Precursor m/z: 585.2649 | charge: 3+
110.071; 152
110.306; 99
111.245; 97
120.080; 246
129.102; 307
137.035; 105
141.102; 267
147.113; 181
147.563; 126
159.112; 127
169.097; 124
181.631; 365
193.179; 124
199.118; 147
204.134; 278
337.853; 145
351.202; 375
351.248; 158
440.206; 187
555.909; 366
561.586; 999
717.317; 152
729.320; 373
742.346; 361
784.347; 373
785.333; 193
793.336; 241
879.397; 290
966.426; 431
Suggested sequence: APQENFTSHDFEFGK
Match confidence: firm
Lower-ranked matches: none found
Calculated mass: 1752.7744 Da; Mass error: -0.9 ppm; Intensity explained: 69%; Bonds covered: 9 of 14; Observed mass: 1752.773 Da; Order not fixed by the main ion series: E4-T7, D10-E12
Explained peaks:
ion	m/z
Imm-H	110.071
Imm-F	120.080
y1-H2O	129.102
a2	141.102
y1	147.113
b2	169.097
y2	204.134
y3	351.202
y7^2	440.206
y14^3	561.586
int(PQENFT)	717.317
y12^2	729.320
y6	742.346
y13-H2O^2	784.347
y7	879.397
y8	966.426

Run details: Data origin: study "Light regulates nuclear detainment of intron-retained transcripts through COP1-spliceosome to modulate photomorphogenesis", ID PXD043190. The sample was taken from Arabidopsis thaliana. Experimental condition: genotype: DCS3 overexpression (HA tag); treatment: immunoprecipitation bait DCS3 (HA tag). Digested with trypsin. Fragment spectra were generated by HCD and measured on Orbitrap Fusion.